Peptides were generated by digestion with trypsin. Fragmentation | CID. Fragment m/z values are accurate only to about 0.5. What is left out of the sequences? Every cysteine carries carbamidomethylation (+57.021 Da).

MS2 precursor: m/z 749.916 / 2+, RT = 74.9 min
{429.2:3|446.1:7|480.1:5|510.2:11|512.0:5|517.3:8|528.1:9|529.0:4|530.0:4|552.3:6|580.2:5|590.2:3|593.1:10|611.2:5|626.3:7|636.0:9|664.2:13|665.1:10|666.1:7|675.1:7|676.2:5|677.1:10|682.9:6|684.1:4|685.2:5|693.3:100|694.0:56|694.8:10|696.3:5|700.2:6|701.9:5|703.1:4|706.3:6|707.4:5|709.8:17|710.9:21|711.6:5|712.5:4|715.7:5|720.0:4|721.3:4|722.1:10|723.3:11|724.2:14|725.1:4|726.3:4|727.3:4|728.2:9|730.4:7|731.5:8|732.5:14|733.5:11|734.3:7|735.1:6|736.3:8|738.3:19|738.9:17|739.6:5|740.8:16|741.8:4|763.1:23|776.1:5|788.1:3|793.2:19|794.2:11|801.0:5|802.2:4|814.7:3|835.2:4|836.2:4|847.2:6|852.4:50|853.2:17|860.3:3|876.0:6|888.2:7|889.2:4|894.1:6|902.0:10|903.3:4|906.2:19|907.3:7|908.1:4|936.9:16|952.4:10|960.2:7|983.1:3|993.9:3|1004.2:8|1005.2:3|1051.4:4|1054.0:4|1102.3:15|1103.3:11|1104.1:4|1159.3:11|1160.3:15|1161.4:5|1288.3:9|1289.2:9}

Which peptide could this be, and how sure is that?
IPEGPVLEFASALR
Certainty: 0.99

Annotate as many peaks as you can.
[(446.1, "y4"), (593.1, "b6"), (664.2, "y6"), (693.3, "y13++"), (740.8, "parent-H2O++"), (776.1, "y7-NH3"), (793.2, "y7"), (794.2, "y7 iso1"), (835.2, "b8"), (888.2, "y8-H2O"), (906.2, "y8"), (907.3, "y8 iso1"), (1102.3, "y10"), (1103.3, "y10 iso1"), (1159.3, "y11"), (1288.3, "y12"), (1289.2, "y12 iso1")]